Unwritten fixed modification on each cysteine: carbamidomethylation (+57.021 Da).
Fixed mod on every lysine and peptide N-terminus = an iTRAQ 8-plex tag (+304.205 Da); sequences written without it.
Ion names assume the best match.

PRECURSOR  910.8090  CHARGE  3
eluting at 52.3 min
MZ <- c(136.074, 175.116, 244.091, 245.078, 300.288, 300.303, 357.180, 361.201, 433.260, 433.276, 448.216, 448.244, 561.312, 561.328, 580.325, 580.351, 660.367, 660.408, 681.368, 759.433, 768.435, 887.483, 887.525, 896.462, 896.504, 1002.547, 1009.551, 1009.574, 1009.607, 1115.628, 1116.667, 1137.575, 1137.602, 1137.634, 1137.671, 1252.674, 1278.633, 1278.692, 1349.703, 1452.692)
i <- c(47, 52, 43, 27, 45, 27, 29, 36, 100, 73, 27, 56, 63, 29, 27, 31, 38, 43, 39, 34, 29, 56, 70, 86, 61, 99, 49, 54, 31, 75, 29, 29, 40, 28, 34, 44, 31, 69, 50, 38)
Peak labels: 175.116: y1; 361.201: y2; 561.312: y4; 887.525: y7; 1002.547: y8; 1115.628: y9; 1278.692: y10; 1349.703: y11; 433.276: b1; 580.351: b2; 768.435: b4; 896.462: b5; 1009.551: b6; 1137.634: b7; 1252.674: b8; 245.078: int(DE); 357.180: int(LQD); 136.074: immonium Y
Peptide call: QFTSQLQDEAYLDQVVLSWR
Assignment confidence: almost certain
Molecular formula: C116[13C]7H188N31[15N]O38
Matched intensity: 51%
Species: Felis catus
Measured neutral mass: 2729.405 Da

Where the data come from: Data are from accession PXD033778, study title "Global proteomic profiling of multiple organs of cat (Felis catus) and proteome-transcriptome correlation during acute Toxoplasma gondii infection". The sample material stems from Felis catus. Sample details: time: 7 days post-infection. The enzyme used for digestion was trypsin. Note that the instrument was TripleTOF 5600.